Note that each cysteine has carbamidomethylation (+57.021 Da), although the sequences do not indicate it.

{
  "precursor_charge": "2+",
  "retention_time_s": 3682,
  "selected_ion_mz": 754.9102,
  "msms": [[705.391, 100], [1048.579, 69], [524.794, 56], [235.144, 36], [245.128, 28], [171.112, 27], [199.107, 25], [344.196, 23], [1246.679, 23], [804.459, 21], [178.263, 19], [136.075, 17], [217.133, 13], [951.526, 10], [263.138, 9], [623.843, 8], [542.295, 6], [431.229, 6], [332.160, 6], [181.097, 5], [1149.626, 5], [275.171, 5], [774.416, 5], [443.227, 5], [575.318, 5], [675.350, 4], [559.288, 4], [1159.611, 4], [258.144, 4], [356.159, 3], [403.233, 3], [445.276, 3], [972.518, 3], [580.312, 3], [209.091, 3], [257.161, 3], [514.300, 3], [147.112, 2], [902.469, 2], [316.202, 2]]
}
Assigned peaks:
136.075: imm Y
147.112: y1
171.112: internal AV
181.097: internal PT-H2O
199.107: internal PT
235.144: a2
245.128: b2-H2O
257.161: y2-H2O
258.144: y2-NH3
263.138: b2
275.171: y2
332.160: internal PYA
344.196: internal PFV
431.229: internal VPYA
443.227: b4-H2O
445.276: y4
524.794: y9²⁺
542.295: internal PTPFV
559.288: internal PYAVQ
575.318: y10²⁺
623.843: y11²⁺
675.350: internal PFVPYA
705.391: y6
804.459: y7
951.526: y8
1048.579: y9
1149.626: y10
1246.679: y11
Ranking: {"YVPTPFVPYAVQK": 0.99}
Precursor mass error: -1.1 ppm; Backbone bonds with an ion: 9 of 12; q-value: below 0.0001; Residues the ladder does not order: Y1-V2, P8-Y9, A10-V11

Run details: Putamen and entorhinal cortex patches lysed in RIPA; 5 µg protein short SDS-PAGE, in-gel trypsin digestion, peptide extraction; label-free LC-MS/MS on Orbitrap Fusion Lumos. Conditions of this sample: organism: Papio (baboon). Peptides were produced with trypsin as the protease. The peptide ions were fragmented by HCD; the mass spectrometer was Orbitrap Fusion Lumos.